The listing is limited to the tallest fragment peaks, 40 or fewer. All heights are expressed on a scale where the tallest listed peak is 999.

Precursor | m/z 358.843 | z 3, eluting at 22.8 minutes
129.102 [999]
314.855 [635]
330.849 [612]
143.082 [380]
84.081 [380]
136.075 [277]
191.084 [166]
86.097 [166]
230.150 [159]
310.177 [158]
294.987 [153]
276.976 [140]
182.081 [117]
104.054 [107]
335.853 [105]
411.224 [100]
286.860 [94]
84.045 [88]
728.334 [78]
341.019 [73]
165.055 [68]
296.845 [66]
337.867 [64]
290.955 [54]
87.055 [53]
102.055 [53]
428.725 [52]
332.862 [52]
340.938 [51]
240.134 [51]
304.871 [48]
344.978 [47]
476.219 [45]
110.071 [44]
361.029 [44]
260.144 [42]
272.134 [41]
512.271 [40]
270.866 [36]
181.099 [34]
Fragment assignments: 182.081 y(1); 310.177 y(2); 411.224 y(3); 512.271 y(4); 728.334 y(6); 428.725 y(7)++; 476.219 b(4); 191.084 a(2); 84.045 E-H2O immonium; 84.081 K-NH3 immonium; 102.055 E immonium; 104.054 M immonium; 136.075 Y immonium
Best match: SMKESTTKY
How sure: 99%
Runners-up: n/a
Modifications: none
Formula: C45H75N11O17S
Calculated mass: 1073.5063 Da
Bonds covered: 7 of 8
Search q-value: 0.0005
Taxon: Homo sapiens
Order taken from the database: S1-M2

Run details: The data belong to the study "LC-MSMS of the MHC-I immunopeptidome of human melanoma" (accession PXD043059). organism=Homo sapiens. Recorded for this sample: extract: MHC class I immunoprecipitated peptides. The peptides were measured without protease digestion. Acquired on orbitrap.